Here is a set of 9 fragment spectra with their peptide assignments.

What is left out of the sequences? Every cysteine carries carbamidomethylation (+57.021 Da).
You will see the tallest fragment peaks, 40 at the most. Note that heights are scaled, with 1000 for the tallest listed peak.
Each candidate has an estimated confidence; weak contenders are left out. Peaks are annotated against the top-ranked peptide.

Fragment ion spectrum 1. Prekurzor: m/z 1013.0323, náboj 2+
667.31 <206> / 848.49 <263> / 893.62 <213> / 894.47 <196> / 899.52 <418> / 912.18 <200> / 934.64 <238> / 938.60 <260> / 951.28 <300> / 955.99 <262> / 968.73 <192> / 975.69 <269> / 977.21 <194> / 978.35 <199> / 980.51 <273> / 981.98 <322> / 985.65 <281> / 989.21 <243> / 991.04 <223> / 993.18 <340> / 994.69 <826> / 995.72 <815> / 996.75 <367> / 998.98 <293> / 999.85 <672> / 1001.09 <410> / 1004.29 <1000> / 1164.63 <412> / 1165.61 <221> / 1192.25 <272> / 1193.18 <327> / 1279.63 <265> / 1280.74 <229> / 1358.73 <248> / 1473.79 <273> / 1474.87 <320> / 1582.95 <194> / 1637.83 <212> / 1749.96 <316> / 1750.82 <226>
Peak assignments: 667.31: y5; 848.49: y14++; 938.60: y7; 1004.29: prec-H2O++; 1164.63: y9; 1165.61: y9 isotope; 1279.63: y10; 1280.74: y10 isotope; 1358.73: b12; 1473.79: b13; 1582.95: y13; 1749.96: b15; 1750.82: b15 isotope
Candidates, best first: {"EVTLGFVDLLRDDYIEK": "very strong"}
PTMs: none; Chemical formula: C92H145N21O30; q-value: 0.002

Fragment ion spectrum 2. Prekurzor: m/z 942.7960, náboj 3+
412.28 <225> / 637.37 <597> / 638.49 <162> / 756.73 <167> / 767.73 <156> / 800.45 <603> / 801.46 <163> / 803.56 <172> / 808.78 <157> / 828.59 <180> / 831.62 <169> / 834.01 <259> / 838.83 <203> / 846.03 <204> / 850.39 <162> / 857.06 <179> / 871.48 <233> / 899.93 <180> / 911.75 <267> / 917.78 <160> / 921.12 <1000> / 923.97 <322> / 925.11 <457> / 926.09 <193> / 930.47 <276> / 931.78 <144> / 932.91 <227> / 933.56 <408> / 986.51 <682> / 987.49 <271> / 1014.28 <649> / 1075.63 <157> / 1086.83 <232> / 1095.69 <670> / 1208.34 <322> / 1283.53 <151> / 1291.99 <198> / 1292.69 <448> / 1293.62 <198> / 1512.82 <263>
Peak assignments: 412.28: y4; 637.37: y6; 638.49: y6 isotope; 756.73: b15++; 767.73: y14++; 800.45: y7; 801.46: y7 isotope; 803.56: y15++; 871.48: b18++; 921.12: b19++; 986.51: y8; 987.49: y8 isotope; 1014.28: b20++; 1095.69: b21++; 1208.34: b23++; 1291.99: b25++; 1292.69: b13; 1293.62: b13 isotope; 1512.82: b15
Candidates, best first: {"DAVVEALESGHLAGYGGDVWYPQPAPK": "strong"}
PTMs: none; Chemical formula: C129H188N32O40; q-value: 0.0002; Taxon: Ceratopteris richardii

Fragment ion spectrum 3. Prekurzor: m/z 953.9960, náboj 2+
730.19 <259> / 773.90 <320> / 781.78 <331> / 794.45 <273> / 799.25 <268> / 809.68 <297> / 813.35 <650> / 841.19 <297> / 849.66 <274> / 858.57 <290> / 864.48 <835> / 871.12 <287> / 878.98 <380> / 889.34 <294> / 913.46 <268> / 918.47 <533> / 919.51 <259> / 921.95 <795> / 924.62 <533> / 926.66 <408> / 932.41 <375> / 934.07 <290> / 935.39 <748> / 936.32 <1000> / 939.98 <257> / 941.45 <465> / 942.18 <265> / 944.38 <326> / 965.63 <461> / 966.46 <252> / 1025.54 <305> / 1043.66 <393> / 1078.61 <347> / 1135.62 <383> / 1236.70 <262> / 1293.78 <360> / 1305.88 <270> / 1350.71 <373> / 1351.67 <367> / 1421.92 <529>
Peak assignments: 864.48: y7; 918.47: y18++; 965.63: y8; 966.46: y8 isotope; 1043.66: b12; 1078.61: y9; 1135.62: y10; 1236.70: y11; 1293.78: y12; 1350.71: y13; 1351.67: y13 isotope; 1421.92: y14
Candidates, best first: {"ALGMLAGGTGLTPMFQVSR": "very strong"}
PTMs: none; Chemical formula: C83H139N23O24S2; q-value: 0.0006; Taxon: Ceratopteris richardii

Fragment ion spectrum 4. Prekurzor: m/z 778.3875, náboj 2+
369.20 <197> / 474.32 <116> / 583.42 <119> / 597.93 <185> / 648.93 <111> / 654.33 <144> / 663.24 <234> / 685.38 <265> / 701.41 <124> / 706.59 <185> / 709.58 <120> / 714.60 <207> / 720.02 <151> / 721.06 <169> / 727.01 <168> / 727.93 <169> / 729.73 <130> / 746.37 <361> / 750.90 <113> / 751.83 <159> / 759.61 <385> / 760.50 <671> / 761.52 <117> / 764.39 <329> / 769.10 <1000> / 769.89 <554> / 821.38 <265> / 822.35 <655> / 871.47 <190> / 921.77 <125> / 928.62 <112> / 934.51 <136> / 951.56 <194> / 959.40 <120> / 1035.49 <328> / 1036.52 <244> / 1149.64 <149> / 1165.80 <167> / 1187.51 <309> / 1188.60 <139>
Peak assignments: 369.20: y3; 474.32: b5-H2O; 583.42: y10++; 654.33: y12++; 685.38: y6; 769.10: prec-H2O++; 822.35: y7; 871.47: b8; 928.62: b9; 934.51: y8-NH3; 951.56: y8; 1165.80: y10; 1187.51: b11; 1188.60: b11 isotope
Candidates, best first: {"FTAATLEHGMQPPR": "very strong"}
PTMs: none; Chemical formula: C68H106N20O20S; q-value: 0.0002

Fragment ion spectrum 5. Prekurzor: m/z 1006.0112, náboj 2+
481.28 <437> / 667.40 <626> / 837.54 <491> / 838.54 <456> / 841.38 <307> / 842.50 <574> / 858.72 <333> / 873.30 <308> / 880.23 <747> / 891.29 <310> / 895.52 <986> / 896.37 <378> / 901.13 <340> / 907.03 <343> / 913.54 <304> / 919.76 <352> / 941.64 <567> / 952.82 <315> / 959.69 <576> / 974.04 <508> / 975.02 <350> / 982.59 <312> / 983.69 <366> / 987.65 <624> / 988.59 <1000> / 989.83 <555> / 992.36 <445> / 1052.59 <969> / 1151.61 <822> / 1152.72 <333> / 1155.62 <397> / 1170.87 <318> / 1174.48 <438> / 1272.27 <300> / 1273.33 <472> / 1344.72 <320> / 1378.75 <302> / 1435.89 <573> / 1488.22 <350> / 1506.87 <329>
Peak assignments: 481.28: y4; 667.40: y6; 837.54: y8; 842.50: b8-H2O; 941.64: y18++; 1052.59: y10; 1151.61: y11; 1152.72: y11 isotope; 1344.72: b13; 1378.75: y13; 1435.89: y14; 1506.87: y15
Candidates, best first: {"EFDLAGNIVSQGLSVYGNK": "very strong"}
PTMs: none; Chemical formula: C89H139N23O30; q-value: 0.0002; Taxon: Ceratopteris richardii

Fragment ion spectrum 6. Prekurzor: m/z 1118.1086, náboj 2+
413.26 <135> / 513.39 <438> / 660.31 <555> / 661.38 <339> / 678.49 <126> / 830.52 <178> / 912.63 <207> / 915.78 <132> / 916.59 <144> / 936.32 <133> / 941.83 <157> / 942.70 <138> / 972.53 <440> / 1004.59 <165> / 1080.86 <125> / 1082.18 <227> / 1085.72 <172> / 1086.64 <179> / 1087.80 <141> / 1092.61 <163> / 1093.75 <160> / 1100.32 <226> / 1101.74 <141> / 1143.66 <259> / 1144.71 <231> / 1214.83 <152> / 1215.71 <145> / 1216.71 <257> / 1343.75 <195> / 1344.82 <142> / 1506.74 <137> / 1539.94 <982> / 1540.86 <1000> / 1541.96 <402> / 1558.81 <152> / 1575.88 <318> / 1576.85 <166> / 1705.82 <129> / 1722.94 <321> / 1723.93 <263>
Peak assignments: 413.26: b4; 660.31: y6; 678.49: b7-H2O; 972.53: y10; 1085.72: y11; 1216.71: y12; 1539.94: y15; 1540.86: y15 isotope; 1575.88: b16; 1576.85: b16 isotope
Candidates, best first: {"LPSDPSVPIIMIGPGTGLAPFR": "strong"}
PTMs: none; Chemical formula: C103H167N25O28S; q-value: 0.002; Taxon: Ceratopteris richardii

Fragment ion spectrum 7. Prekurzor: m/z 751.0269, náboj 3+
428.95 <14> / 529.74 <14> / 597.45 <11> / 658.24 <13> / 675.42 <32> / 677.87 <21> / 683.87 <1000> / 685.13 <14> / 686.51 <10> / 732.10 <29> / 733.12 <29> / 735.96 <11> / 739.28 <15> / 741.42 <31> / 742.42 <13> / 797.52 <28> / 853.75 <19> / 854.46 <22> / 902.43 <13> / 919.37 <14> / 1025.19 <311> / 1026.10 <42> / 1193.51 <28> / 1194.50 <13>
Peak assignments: 658.24: b6; 675.42: y13++; 683.87: y19+++; 732.10: y14++; 739.28: y7; 797.52: y15++; 902.43: b8; 1025.19: y19++; 1193.51: y12; 1194.50: y12 isotope
Candidates, best first: {"AMPNMLMLRPADGNETAGAYK": "strong"}
PTMs: none; Chemical formula: C95H155N27O30S3; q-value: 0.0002; Taxon: Ceratopteris richardii

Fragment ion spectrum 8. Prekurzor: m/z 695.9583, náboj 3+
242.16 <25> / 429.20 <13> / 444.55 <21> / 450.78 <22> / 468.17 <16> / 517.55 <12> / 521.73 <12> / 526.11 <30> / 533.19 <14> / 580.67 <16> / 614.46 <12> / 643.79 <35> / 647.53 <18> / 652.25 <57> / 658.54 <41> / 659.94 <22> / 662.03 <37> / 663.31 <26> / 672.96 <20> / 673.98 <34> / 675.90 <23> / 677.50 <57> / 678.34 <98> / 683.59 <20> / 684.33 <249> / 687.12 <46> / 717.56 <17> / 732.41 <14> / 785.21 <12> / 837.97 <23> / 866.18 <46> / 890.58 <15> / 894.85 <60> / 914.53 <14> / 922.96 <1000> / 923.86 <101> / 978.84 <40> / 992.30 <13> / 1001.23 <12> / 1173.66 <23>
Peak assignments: 242.16: b2; 658.54: y19+++; 866.18: y16++; 922.96: y18++
Candidates, best first: {"LQGGGGGEEEEEEESEHAGR": "strong"}
PTMs: none; Chemical formula: C81H124N26O39; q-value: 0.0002; Taxon: Ceratopteris richardii

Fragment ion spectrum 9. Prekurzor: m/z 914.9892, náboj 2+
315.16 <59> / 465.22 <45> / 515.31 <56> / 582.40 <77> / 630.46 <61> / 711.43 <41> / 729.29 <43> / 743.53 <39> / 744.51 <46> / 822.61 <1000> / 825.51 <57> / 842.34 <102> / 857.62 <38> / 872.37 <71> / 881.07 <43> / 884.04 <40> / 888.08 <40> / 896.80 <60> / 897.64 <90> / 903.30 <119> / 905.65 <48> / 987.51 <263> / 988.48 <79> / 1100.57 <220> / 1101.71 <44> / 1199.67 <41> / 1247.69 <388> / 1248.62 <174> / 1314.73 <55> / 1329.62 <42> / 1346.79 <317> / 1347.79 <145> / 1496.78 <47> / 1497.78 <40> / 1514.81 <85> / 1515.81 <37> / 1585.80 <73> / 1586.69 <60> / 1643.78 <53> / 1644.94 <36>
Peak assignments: 315.16: y3; 465.22: b5-H2O; 515.31: y5; 582.40: b6; 630.46: y6; 711.43: b7-H2O; 729.29: b7; 743.53: y7; 822.61: y15++; 825.51: b8-NH3; 842.34: b8; 872.37: y8; 987.51: y9; 988.48: y9 isotope; 1100.57: y10; 1101.71: y10 isotope; 1199.67: b11; 1247.69: y11; 1248.62: y11 isotope; 1314.73: b12; 1329.62: y12-NH3; 1346.79: y12; 1347.79: y12 isotope; 1496.78: b14-H2O; 1514.81: b14; 1515.81: b14 isotope; 1585.80: b15; 1586.69: b15 isotope; 1643.78: y15; 1644.94: y15 isotope
Candidates, best first: {"NAPSIVFIDEIDSIAPK": "very strong"}
PTMs: none; Chemical formula: C83H133N19O27; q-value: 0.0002; Taxon: Ceratopteris richardii

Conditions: In terms of species, the sample is from Ceratopteris richardii. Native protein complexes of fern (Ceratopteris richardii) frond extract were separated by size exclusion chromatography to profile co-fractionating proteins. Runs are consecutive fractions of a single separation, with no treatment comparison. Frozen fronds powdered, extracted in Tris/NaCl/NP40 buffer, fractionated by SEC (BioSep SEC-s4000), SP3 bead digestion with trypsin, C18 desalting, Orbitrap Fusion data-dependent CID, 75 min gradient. The digestion used trypsin. These spectra were measured on Orbitrap Fusion. The fragment scans are low resolution (about ±0.5 m/z).